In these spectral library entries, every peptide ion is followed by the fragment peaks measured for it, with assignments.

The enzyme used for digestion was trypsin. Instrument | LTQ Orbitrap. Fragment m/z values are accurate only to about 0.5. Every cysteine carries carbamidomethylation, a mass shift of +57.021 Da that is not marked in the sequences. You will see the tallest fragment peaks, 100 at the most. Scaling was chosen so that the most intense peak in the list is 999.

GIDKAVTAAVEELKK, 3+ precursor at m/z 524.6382
> 170.9 68 (b2)
> 226.1 61
> 244.1 50
> 259.2 50
> 314.7 106
> 315.5 42
> 323.8 61
> 334.2 42
> 359.2 80
> 365.2 72
> 369.5 65
> 370.2 63
> 373.2 228 (y6 2+)
> 373.9 54
> 378.5 42
> 388.2 61 (y3)
> 396.2 57
> 400.2 106
> 401.0 70
> 408.8 280 (y7 2+)
> 410.1 50
> 414.0 198 (b9 2+ or b4)
> 414.8 69
> 438.6 64
> 439.4 42
> 444.4 179 (y8 2+)
> 462.9 44
> 464.0 232 (b10 2+)
> 465.1 44
> 467.5 49
> 468.1 309 (y13 3+ or b5-NH3)
> 485.2 62 (b5)
> 494.8 126 (y9 2+)
> 495.8 52
> 499.3 71 (y4-H2O)
> 500.8 41
> 505.5 70
> 506.3 109
> 513.0 226
> 514.5 242
> 515.6 227
> 516.7 90
> 517.4 164
> 518.5 150
> 544.4 131 (y10 2+)
> 565.1 71
> 566.3 42
> 579.8 291 (y11 2+)
> 580.5 169
> 584.2 135
> 585.0 46
> 586.0 101
> 592.7 45 (b12 2+)
> 627.0 46
> 628.3 110 (y5-H2O)
> 632.7 108
> 633.3 70
> 634.3 103
> 635.4 98
> 636.9 57
> 639.3 49
> 643.7 197 (y12 2+)
> 644.5 206
> 646.3 799 (y5)
> 647.4 246 (y5 iso1)
> 648.4 105
> 653.0 45
> 657.2 56
> 664.1 69
> 667.3 43 (b7-H2O)
> 685.2 152 (b7)
> 686.2 86 (b7 iso1)
> 692.5 58
> 693.4 61
> 697.3 44
> 701.5 999 (y13 2+)
> 702.5 346
> 714.2 94
> 722.4 152
> 723.0 67
> 727.7 69
> 728.5 50
> 738.2 49 (b8-H2O)
> 745.3 342 (y6)
> 746.3 134 (y6 iso1)
> 747.4 72
> 756.3 365 (b8)
> 757.4 104 (b8 iso1)
> 809.4 55 (b9-H2O)
> 816.3 199 (y7)
> 817.4 62 (y7 iso1)
> 827.2 492 (b9)
> 828.3 257 (b9 iso1)
> 887.3 77 (y8)
> 926.3 88 (b10)
> 988.4 57 (y9)
> 1184.4 47 (b12)
> 1185.3 48
> 1297.4 103
> 1298.3 82
Confidence in the match: almost certain

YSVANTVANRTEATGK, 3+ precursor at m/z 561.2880
> 178.1 17
> 222.9 68
> 224.0 12
> 232.9 22
> 250.9 85 (b2)
> 331.9 37
> 333.0 14
> 349.9 13
> 366.2 10
> 376.2 15
> 386.2 24
> 414.1 19
> 421.0 15
> 438.8 14
> 472.2 18
> 474.4 66 (y9 2+)
> 478.2 55
> 496.3 11
> 524.0 48 (y10 2+)
> 525.2 16
> 538.4 17
> 542.2 23
> 543.3 24
> 544.3 16
> 545.6 10
> 549.8 140
> 550.9 57
> 552.0 19
> 574.2 36 (y11 2+)
> 574.9 23
> 622.6 24
> 631.5 229 (y12 2+)
> 632.3 37
> 657.8 27
> 658.5 24
> 666.8 344 (y13 2+)
> 667.5 293
> 668.4 11
> 707.6 58
> 708.4 16
> 716.5 999 (y14 2+)
> 717.5 170
> 718.2 24
> 719.1 12
> 751.1 37
> 752.0 12
> 760.0 235 (y15 2+)
> 761.0 37
> 765.0 131
> 765.9 19
Confidence in the match: almost certain

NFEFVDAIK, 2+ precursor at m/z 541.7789
> 172.1 32
> 175.0 23
> 217.0 60
> 234.0 310 (a2)
> 235.0 52
> 245.0 68 (b2-NH3)
> 260.1 13
> 261.9 429 (b2)
> 263.0 72
> 286.1 14
> 331.2 45 (y3)
> 374.1 26 (b3-NH3)
> 391.1 226 (b3)
> 392.1 59 (b3 iso1)
> 434.0 11
> 446.2 86 (y4)
> 447.3 19 (y4 iso1)
> 462.1 15
> 479.0 16
> 484.9 84 (y8 2+)
> 486.0 29
> 490.2 14
> 499.8 20
> 516.8 12
> 519.3 10
> 520.2 30 (b4-H2O)
> 521.1 41 (b4-NH3)
> 523.6 20
> 524.2 73
> 524.9 81
> 527.2 18
> 528.4 32
> 533.1 390 (precursor-H2O 2+)
> 533.8 117
> 534.7 28
> 584.7 20
> 597.2 11
> 599.3 10
> 609.1 12
> 619.8 31
> 637.1 71 (b5)
> 638.2 22 (b5 iso1)
> 650.7 16
> 692.3 429 (y6)
> 693.3 149 (y6 iso1)
> 694.4 20
> 697.5 11
> 714.4 22
> 752.2 17
> 753.3 11
> 785.3 12
> 803.2 58 (y7-H2O)
> 804.4 48
> 805.3 15
> 806.2 12
> 821.3 999 (y7)
> 822.3 368 (y7 iso1)
> 823.2 68
> 918.5 14
> 919.3 33 (b8-NH3)
> 920.5 16 (b8-NH3 iso1)
> 936.2 160 (b8)
> 937.2 86 (b8 iso1)
> 978.3 51
> 979.3 25
Confidence in the match: almost certain